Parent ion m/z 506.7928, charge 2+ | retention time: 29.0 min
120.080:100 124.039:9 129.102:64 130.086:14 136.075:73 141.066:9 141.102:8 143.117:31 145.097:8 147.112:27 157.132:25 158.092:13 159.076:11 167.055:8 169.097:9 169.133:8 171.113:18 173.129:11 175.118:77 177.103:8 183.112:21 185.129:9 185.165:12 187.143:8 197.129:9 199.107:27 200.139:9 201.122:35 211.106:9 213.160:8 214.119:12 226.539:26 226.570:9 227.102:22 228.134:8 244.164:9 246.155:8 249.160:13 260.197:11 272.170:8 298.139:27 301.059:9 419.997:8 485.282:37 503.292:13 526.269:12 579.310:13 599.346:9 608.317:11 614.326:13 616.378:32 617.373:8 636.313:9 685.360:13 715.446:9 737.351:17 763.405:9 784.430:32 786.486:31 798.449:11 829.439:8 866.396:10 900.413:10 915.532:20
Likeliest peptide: PEAVIVSAAR (prob. 0.99)
PTMs: none | Formula: C44H77N13O14 | Calculated mass: 1011.5713 Da | Intensity explained: 28% | Backbone bonds with an ion: 7 of 9 | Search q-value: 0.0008
Fragment assignments:
158.092,y1-NH3
175.118,y1
199.107,a2
227.102,b2
246.155,y2
298.139,b3
485.282,y5-H2O
503.292,y5
599.346,y6-NH3
616.378,y6
715.446,y7
786.486,y8
915.532,y9

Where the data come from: Proteins recovered from the wall material of a royal tomb were analysed by metaproteomics, without prior assumptions, to identify proteins and their taxonomic origins and so reconstruct the materials used in consecration rituals. One wall sample was prepared with short or long SDS-PAGE migration, with or without cysteine-modifying reagents. Protein cleavage by trypsin. Note that the instrument was Orbitrap Exploris 480.